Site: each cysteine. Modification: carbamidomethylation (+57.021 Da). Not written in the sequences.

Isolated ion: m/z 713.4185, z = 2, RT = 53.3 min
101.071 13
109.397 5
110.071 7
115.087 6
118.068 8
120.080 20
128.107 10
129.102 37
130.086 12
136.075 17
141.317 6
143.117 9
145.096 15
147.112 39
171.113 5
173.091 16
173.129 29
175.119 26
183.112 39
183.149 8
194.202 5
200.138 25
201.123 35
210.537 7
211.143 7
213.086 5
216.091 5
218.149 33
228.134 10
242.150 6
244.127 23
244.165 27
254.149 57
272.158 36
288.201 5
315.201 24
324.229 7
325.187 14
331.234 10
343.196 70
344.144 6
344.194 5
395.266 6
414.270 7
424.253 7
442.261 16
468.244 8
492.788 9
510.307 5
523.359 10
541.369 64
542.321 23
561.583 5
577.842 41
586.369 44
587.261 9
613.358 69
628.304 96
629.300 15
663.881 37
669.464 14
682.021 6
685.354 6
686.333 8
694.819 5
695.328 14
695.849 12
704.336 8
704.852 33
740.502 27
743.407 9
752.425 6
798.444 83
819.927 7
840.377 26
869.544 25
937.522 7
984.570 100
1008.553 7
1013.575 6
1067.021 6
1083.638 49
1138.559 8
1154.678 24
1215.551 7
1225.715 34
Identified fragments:
y1+ +K 147.112
y2+ +A 218.149
y3+ +L 331.234
y5+ +PL 541.369
y6+ +K 669.464
y7+ +A 740.502
y8+ +E 869.544
y9+ +D 984.570
y9++ 492.788
y10+ +V 1083.638
y10++ 542.321
y11+ +A 1154.678
y11++ 577.842
y12+ +A 1225.715
y12++ 613.358
y13++ +T 663.881
b2+ +VT 201.123
b3+ +A 272.158
b4+ +A 343.196
b5+ +V 442.261
b7+ +DE 686.333
y1-H2O+ 129.102
y1-NH3+ 130.086
y2-H2O+ 200.138
b2-H2O+ 183.112
b3-H2O+ 254.149
b4-H2O+ 325.187
b5-H2O+ 424.253
a2+ 173.129
a3+ 244.165
a4+ 315.201
a5+ 414.270
AV-CO internal 143.117
TA-CO internal 145.096
AV internal 171.113
TA internal 173.091
PL-CO internal 183.149
PL internal 211.143
AAV internal 242.150
TAA internal 244.127
PLL internal 324.229
VDE internal 344.144
PLLA internal 395.266
Sequences that fit:
1. VTAAVDEAKPLLAK [99%]
Mods: none
Bond coverage: 12 of 13
Protein's organism: Marchantia polymorpha
Order not shown by the fragments: P10-L11

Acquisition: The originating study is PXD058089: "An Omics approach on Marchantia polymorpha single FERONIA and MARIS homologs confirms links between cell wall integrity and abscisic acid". The sample was sourced from Marchantia polymorpha. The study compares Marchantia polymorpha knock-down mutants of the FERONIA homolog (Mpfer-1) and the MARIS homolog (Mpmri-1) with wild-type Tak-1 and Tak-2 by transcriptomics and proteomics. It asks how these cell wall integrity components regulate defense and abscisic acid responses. Sample details: run type: fraction series; material: thallus with rhizoids; pooled conditions: Tak-1, Tak-2, Mpfer-1, Mpmri-1; extract: strong cation exchange fractionation; fraction: SCX fraction 7. Protease used: trypsin. The fragmentation method was HCD, and the measurements were made on Q Exactive Plus.